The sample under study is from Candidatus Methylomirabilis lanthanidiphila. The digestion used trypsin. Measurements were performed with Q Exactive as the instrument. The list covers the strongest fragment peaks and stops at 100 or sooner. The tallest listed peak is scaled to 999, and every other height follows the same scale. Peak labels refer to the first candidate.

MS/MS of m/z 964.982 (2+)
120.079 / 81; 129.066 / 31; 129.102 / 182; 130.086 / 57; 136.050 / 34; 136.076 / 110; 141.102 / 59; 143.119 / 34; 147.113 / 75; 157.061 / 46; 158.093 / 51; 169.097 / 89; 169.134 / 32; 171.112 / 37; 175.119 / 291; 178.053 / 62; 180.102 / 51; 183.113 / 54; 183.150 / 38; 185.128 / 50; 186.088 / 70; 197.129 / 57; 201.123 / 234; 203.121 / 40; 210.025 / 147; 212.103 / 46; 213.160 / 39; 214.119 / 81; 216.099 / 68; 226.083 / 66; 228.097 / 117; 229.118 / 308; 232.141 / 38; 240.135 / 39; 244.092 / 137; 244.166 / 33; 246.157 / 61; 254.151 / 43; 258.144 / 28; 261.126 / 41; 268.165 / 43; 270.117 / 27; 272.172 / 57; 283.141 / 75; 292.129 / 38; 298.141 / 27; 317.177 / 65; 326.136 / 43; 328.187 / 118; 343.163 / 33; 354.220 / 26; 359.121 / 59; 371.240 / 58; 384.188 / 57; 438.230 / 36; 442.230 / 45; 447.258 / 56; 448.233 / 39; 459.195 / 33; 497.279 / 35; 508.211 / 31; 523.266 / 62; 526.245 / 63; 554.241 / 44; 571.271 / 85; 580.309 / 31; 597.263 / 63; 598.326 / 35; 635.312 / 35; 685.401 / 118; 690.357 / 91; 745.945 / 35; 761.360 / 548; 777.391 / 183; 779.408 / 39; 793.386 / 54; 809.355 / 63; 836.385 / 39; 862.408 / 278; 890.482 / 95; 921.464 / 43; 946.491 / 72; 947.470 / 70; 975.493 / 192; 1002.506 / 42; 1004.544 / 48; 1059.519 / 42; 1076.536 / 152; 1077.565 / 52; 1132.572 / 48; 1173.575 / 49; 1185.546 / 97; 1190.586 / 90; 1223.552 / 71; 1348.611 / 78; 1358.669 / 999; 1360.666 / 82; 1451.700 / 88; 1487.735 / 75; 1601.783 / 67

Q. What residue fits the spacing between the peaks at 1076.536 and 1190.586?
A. Here the gap is 114.050, a match for asparagine (N) with its residue mass of 114.043.

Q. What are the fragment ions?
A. 141.102 -> internal-PA-CO, 158.093 -> y1-NH3, 169.097 -> internal-PA, 175.119 -> y1, 186.088 -> internal-AN, 201.123 -> a2, 213.160 -> internal-LV, 214.119 -> internal-VN, 216.099 -> internal-NT, 226.083 -> internal-NE-H2O, 229.118 -> b2, 244.092 -> internal-NE, 246.157 -> y2, 283.141 -> internal-PAN, 298.141 -> internal-EPA, 328.187 -> b3, 343.163 -> internal-VNE, 384.188 -> internal-PANT, 442.230 -> b4, 448.233 -> y4, 554.241 -> b5-NH3, 571.271 -> b5, 761.360 -> y7, 836.385 -> b8-NH3, 862.408 -> y8, 975.493 -> y9, 1059.519 -> y10-NH3, 1076.536 -> y10, 1190.586 -> y11, 1358.669 -> y13

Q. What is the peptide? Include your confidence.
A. DLVNEPANTLTPSEMAAR
Conf.: very high

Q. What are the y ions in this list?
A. y1, y2, y4, y7, y8, y9, y10, y11 and y13.